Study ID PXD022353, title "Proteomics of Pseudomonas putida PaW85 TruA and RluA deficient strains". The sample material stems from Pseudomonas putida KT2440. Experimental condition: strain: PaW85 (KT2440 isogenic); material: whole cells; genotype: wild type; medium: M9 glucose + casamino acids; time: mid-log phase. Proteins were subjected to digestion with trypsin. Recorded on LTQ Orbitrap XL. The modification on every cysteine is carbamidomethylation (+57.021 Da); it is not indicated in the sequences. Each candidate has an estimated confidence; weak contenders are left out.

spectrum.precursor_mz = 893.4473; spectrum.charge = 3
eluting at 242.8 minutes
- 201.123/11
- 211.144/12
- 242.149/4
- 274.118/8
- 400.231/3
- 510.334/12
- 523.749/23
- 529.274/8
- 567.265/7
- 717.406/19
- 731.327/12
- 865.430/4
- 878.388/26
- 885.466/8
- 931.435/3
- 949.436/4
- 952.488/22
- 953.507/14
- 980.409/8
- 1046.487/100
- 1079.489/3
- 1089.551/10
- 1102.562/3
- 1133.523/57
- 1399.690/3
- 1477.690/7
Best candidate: LSPLVSFTEQVSGSLSPAFSDEGAPR
Match probability: 90%
Formula: C118H184N30O41; Matched intensity: 73%; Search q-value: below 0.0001; Protein: Metalloprotease TldD/E C-terminal domain-containing protein (PP_4950, Q88D77); Measured neutral mass: 2677.320 Da; Stretches of unproven order: L1-S2, P3-V5, S6-Q10, S12-L15, S20-D21, G23-R26
Assignments: b2 (201.123), internal PL (211.144), y4 (400.231), b5 (510.334), y10²⁺ (523.749), y5 (529.274), y11²⁺ (567.265), y7 (731.327), y8 (878.388), y9-H2O (931.435), y9 (949.436), y10 (1046.487), b10 (1102.562), y11 (1133.523), y15 (1477.690)